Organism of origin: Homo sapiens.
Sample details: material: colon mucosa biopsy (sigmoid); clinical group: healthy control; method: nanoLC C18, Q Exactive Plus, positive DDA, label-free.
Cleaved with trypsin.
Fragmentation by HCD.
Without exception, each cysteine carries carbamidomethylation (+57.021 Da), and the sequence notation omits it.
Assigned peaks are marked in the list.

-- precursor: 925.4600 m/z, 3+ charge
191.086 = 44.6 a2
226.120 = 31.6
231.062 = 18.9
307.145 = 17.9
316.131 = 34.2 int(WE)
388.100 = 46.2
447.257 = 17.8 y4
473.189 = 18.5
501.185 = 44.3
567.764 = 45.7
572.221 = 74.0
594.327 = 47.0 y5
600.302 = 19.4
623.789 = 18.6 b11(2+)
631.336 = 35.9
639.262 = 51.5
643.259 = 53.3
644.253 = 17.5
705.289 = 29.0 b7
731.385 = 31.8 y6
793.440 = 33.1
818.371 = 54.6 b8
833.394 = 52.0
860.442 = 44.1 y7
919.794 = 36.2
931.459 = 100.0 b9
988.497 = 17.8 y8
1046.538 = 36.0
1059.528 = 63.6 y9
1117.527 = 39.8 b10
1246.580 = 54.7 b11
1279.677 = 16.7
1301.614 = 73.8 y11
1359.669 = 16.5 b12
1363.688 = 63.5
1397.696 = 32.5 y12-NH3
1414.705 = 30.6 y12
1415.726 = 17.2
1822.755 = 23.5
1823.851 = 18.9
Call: SMGGKEDLIWELLNQAQEHFGKDK isolated at M+1 (90%)
Molecular formula: C122H189N33O39S
Calculated monoisotopic mass: 2772.3541 Da
Explained intensity: 49%
Species: Homo sapiens
Neutral mass: 2773.358 Da (M+1 peak)
Residues whose order the peaks leave open: S1-D7, N14-Q15, G21-K24